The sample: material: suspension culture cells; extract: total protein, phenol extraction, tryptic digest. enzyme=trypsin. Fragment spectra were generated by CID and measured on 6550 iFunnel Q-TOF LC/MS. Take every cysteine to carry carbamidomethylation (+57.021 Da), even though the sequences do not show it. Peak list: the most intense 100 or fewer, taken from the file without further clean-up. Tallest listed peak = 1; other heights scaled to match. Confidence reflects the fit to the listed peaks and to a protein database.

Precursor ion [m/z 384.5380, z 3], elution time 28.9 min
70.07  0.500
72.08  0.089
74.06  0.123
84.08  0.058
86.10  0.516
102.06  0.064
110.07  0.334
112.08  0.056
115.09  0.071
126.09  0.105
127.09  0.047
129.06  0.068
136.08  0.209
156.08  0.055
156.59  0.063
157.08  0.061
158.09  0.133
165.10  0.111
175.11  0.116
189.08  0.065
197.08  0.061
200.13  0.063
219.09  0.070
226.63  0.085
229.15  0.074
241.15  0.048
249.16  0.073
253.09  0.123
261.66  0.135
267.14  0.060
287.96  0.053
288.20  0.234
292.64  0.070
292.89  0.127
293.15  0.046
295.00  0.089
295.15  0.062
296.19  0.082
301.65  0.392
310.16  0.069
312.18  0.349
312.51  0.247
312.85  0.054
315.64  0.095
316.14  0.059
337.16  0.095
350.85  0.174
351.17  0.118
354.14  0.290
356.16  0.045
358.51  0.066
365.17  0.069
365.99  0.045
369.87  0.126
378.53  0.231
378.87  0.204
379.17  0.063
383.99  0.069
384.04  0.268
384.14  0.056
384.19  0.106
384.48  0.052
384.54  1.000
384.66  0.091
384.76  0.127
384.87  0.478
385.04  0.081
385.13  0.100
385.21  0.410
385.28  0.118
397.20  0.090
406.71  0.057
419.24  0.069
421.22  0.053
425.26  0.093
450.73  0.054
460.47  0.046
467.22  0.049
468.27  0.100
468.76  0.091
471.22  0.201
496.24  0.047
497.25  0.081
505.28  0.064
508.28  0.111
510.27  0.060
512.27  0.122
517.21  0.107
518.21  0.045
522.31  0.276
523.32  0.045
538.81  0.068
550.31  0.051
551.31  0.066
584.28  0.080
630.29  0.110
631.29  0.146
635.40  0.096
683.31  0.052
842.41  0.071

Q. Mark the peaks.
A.
| m/z | ion |
|---|---|
| 312.18 | y2 |
| 156.59 | y2²⁺ |
| 425.26 | y3 |
| 522.31 | y4 |
| 261.66 | y4²⁺ |
| 635.40 | y5 |
| 468.27 | y7²⁺ |
| 312.51 | y7³⁺ |
| 354.14 | b3 |
| 517.21 | b4 |
| 630.29 | b5 |
| 315.64 | b5²⁺ |
| 158.09 | y1-NH3 |
| 295.15 | y2-NH3 |
| 505.28 | y4-NH3 |
| 74.06 | a1 |
| 189.08 | a2 |
| 378.53 | precursor-H2O³⁺ |
| 384.54 | precursor³⁺ |
| 70.07 | imm(P) |
| 86.10 | imm(L/I) |
| 110.07 | imm(H) |
| 136.08 | imm(Y) |
| 312.85 | y7³⁺ isotope |
| 316.14 | b5²⁺ isotope |
| 378.87 | precursor-H2O³⁺ isotope |
| 384.87 | precursor³⁺ isotope |
| 385.21 | precursor³⁺ 2nd isotope |
| 468.76 | y7²⁺ isotope |
| 518.21 | b4 isotope |
| 523.32 | y4 isotope |

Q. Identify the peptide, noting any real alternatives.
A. TDHYLPIHR
P(correct): 0.99